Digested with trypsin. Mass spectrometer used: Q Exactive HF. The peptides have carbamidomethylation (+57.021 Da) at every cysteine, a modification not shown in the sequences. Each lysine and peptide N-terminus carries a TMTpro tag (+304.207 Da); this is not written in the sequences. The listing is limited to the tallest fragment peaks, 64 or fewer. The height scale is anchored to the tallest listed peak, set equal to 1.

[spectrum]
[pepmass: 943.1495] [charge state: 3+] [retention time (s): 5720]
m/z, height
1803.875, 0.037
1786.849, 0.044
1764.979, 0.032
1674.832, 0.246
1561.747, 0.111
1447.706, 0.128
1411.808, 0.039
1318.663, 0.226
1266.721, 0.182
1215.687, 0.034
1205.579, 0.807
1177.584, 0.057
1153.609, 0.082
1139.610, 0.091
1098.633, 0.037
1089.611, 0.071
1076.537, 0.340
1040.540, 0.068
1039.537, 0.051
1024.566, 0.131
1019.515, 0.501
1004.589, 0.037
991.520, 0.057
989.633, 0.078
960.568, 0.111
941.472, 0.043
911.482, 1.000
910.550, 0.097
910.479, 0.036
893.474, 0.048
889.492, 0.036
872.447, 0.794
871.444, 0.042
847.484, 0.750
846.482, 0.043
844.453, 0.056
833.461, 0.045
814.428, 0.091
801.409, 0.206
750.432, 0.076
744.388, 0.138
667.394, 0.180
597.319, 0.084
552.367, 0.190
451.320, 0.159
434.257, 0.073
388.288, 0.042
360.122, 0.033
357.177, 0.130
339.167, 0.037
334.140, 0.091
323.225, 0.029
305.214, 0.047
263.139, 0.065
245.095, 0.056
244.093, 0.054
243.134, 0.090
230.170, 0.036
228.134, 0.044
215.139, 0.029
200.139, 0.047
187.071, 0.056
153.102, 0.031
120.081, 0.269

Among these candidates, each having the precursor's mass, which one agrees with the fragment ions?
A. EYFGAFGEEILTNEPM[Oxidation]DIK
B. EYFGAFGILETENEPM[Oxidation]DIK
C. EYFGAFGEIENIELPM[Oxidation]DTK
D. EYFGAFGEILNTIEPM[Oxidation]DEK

It's C: EYFGAFGEIENIELPM[Oxidation]DTK. Matching the b and y ions to the spectrum gives 10 for A, 8 for B, 20 for C and 10 for D.

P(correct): 0.99
Matched peaks: 911.482 = y5, 1205.579 = b8, 872.447 = b5, 847.484 = y5-64, 1019.515 = b6, 1076.537 = b7, 120.081 = imm F, 1674.832 = b12, 1318.663 = b9, 801.409 = b4, 552.367 = y2, 667.394 = y3, 451.320 = y1, 744.388 = b3, 1024.566 = y6, 357.177 = int(IEN), 1447.706 = b10, 960.568 = y6-64, 1561.747 = b11, 334.140 = int(FGE), 814.428 = y4, 243.134 = int(EI), 597.319 = b2, 1153.609 = y7, 750.432 = y4-64, 434.257 = b1, 1089.611 = y7-64, 1177.584 = a8, 991.520 = a6, 844.453 = a5, 187.071 = int(GE), 245.095 = int(PM[Oxidation]), 244.093 = int(EN), 893.474 = y5-18, 305.214 = intact tag, 200.139 = int(NI-28), 228.134 = int(NI), 1786.849 = b13-17, 339.167 = int(IEN-18), 1803.875 = b13, 360.122 = int(PM[Oxidation]D), 215.139 = int(EI-28)